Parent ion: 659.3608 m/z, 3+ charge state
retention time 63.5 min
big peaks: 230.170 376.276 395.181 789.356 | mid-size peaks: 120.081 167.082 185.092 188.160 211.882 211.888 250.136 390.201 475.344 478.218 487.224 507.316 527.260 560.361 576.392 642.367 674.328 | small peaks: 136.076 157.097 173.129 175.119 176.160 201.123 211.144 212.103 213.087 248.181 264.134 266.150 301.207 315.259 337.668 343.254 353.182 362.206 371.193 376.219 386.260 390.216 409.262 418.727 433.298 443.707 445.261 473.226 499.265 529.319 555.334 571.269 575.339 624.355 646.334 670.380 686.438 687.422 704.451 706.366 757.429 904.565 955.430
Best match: [TMT6plex]-C[Carbamidomethyl]HFDPSVSLQTVK[TMT6plex] [0.99]
Explained intensity: 74% | Protein match: Betaine--homocysteine S-methyltransferase 1 (Bhmt, O35490) | Observed mass: 1975.061 Da | Cleavage: one end was not made by the enzyme
Annotation:
ion	m/z
immonium F	120.081
internal-PS-CO	157.097
internal-PS-H2O	167.082
internal-SL-CO	173.129
internal-PS	185.092
internal-SL	201.123
internal-DP	213.087
tag ion	230.170
b2^2	264.134
b3^2	337.668
a1	362.206
internal-PSVS	371.193
y1	376.276
b1	390.201
b4^2	395.181
b5^2	443.707
y2	475.344
b6-H2O^2	478.218
b6^2	487.224
a2	499.265
b2	527.260
b8-H2O^2	571.269
y3	576.392
a3	646.334
b3	674.328
y4-H2O	686.438
y4-NH3	687.422
y4	704.451
b4	789.356
y6	904.565
b6-H2O	955.430

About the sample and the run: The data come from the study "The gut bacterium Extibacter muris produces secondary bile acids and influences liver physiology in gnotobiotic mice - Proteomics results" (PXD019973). The sample was obtained from Mus musculus. Sample details: material: liver. Protease: trypsin. Instrument: Q Exactive HF.